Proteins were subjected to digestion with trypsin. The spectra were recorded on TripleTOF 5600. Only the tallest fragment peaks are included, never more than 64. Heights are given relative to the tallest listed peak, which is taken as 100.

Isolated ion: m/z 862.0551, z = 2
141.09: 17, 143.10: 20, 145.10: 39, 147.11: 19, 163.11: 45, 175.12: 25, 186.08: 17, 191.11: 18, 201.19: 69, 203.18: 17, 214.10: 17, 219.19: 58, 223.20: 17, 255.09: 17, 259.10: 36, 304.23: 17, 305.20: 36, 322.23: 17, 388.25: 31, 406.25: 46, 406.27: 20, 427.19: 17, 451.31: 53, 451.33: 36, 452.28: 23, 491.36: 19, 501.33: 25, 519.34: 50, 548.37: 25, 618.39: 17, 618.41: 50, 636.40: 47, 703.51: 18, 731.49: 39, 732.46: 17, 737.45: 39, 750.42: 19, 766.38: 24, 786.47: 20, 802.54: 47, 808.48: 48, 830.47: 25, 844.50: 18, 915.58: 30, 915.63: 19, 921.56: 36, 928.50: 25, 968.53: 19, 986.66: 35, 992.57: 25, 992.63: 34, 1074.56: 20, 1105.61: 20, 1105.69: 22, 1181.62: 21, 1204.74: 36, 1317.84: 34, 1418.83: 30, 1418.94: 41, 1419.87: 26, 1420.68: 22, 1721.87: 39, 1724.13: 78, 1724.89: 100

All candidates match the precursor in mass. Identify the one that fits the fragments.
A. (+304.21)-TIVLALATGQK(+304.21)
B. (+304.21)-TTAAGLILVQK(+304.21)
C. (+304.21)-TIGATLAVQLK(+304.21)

Option A, (+304.21)-TIVLALATGQK(+304.21). b and y ions that find a matching peak: 15 for A, 3 for B and 5 for C.

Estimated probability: 99%
Peak assignments: y1 at 451.31 | y3 at 636.40 | y4 at 737.45 | y5 at 808.48 | y6 at 921.56 | y8 at 1105.69 | y9 at 1204.74 | y10 at 1317.84 | b1 at 406.27 | b2 at 519.34 | b3 at 618.41 | b4 at 731.49 | b5 at 802.54 | b6 at 915.63 | b7 at 986.66 | y3-H2O at 618.39 | y6-H2O++ at 452.28 | b2-H2O at 501.33 | a2 at 491.36 | a4 at 703.51